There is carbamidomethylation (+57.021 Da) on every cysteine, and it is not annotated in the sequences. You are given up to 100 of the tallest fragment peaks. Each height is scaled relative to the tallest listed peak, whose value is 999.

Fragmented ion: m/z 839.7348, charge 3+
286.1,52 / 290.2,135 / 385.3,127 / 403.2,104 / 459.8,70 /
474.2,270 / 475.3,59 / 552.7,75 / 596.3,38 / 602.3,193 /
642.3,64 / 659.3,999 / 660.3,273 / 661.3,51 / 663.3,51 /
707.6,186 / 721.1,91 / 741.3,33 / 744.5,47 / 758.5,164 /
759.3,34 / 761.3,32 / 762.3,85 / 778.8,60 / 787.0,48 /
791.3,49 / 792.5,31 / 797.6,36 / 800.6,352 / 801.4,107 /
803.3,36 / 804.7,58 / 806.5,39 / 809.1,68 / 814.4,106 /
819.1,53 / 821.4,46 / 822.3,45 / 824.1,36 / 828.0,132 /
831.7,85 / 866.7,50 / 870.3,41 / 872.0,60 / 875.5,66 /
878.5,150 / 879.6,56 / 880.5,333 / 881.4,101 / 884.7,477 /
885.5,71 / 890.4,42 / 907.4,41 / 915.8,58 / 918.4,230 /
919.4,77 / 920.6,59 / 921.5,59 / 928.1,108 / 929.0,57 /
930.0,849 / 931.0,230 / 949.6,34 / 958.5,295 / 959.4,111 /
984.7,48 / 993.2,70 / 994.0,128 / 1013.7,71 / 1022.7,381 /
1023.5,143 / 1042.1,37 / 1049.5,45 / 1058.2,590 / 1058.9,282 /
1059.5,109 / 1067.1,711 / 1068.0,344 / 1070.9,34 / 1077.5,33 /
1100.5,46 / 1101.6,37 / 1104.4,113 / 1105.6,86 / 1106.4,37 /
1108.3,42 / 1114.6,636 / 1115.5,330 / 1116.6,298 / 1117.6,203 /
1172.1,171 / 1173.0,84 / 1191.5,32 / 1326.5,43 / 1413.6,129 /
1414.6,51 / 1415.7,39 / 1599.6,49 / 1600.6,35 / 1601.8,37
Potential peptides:
1) DGLVFMVQADHLSGECVGQAIDR | 0.99
Modified residues: only the fixed ones; Mass error: +1.5 ppm; Intensity explained: 63%; Cleavages seen: 17 of 22; Order taken from the database: D1-L3, D10-L12, G14-E15
Assigned peaks: y6 = 659.3 | b17++ = 930.0 | y19++ = 1067.1 | b21++ = 1114.6 | b20++ = 1058.2 | b19++ = 1022.7 | b15++ = 800.6 | b16++ = 880.5 | b18++ = 958.5 | y6 13C = 660.3 | y4 = 474.2 | y8 = 918.4 | y5 = 602.3 | b13++ = 707.6 | b22++ = 1172.1 | y7 = 758.5 | y16++ = 878.5 | y2 = 290.2 | b13 = 1413.6 | y18++ = 994.0 | b4 = 385.3 | y10 = 1104.4 | b10-NH3 = 1059.5 | y17++ = 928.1 | y15++ = 814.4 | y3 = 403.2 | y10 13C = 1105.6 | b7 = 762.3 | y8 13C = 919.4 | y8++ = 459.8 | y6-NH3 = 642.3 | y14++ = 778.8 | y4 13C = 475.3 | b3 = 286.1 | b6 = 663.3 | b13 13C = 1414.6 | b8 = 890.4 | y11++ = 596.3 | y7 13C = 759.3 | y7-NH3 = 741.3 | y11 = 1191.5

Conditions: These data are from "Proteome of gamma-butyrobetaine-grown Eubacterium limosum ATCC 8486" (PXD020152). Source organism: Eubacterium limosum. Sample details: strain: ATCC 8486; genome: CP019962.1; material: cells; treatment: gamma-butyrobetaine as growth substrate; dose: 50 mM; medium: defined anaerobic low salt medium. The protein sample was treated with trypsin for digestion. Instrument of acquisition: Orbitrap Fusion. Expect fragment mass errors of up to 0.5 m/z.